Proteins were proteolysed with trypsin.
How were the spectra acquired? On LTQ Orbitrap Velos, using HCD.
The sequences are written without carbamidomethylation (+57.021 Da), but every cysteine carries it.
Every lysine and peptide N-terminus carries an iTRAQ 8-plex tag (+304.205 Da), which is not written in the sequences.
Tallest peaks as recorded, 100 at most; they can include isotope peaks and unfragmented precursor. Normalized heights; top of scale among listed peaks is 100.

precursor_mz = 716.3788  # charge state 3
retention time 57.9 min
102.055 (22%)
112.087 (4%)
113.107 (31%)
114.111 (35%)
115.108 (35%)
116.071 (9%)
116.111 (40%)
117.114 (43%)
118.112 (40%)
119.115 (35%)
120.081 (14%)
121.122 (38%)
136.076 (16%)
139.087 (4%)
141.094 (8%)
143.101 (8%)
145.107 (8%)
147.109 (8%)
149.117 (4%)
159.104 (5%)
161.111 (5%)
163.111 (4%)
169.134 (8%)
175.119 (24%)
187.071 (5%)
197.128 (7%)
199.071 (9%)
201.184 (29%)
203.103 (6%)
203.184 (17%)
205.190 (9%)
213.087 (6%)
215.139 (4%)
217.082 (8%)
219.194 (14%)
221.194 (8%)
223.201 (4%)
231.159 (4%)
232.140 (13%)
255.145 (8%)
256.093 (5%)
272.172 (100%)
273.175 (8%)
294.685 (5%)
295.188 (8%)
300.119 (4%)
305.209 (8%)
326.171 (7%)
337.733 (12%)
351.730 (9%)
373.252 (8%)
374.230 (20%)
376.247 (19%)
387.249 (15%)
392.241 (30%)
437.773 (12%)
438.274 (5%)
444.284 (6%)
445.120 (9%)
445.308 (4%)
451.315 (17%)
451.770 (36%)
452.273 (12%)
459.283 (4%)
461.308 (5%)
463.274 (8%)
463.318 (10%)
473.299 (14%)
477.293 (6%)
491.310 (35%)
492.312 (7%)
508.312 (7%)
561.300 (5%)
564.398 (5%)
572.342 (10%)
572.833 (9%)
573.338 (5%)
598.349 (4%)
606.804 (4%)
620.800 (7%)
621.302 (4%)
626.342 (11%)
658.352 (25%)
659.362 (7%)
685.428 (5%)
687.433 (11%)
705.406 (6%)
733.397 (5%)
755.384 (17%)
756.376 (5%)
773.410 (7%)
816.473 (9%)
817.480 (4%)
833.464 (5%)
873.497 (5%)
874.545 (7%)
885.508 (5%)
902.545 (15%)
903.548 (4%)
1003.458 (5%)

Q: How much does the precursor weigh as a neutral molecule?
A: 2146.115 Da, the result of (m/z minus 1.00728) times 3.

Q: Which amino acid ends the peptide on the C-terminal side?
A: Proline (P)

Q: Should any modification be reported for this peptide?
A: The answer is no.

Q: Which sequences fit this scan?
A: RQLAELETEDGLRESP
Reliability: 0.99

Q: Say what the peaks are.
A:
- y2 +SP, 203.10
- y6, 658.35
- y9 +TED, 1003.46
- b1 +R, 461.31
- b1 2+, 231.16
- b2 2+ +Q, 295.19
- b3 2+ +L, 351.73
- b4 2+ +A, 387.25
- b5 +E, 902.55
- b5 2+, 451.77
- b6 2+ +L, 508.31
- b7 2+ +E, 572.83
- b2-NH3, 572.34
- b3-NH3, 685.43
- b5-NH3, 885.51
- a5, 874.55
- Imm-E, 102.06
- Imm-R-NH3, 112.09
- whole tag, 305.21
- tag reporter, 113.11
- tag reporter, 114.11
- tag reporter, 115.11
- tag reporter, 116.11
- tag reporter, 117.11
- tag reporter, 118.11
- tag reporter, 119.12
- tag reporter, 121.12
- b5 2+ 13C, 452.27
- b7 2+ 13C, 573.34
- y6 13C, 659.36
- b5 13C, 903.55

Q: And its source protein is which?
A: Myotubularin-related protein 9 (Mtmr9, A6K6G4, Rattus norvegicus), residues 534 to 549.

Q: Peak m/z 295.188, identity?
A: m/z 295.188 is due to b2 2+, that is, the first 2 residues (RQ), charge 2+.

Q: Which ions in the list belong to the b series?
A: b1, b2, b3, b4, b5, b6 and b7.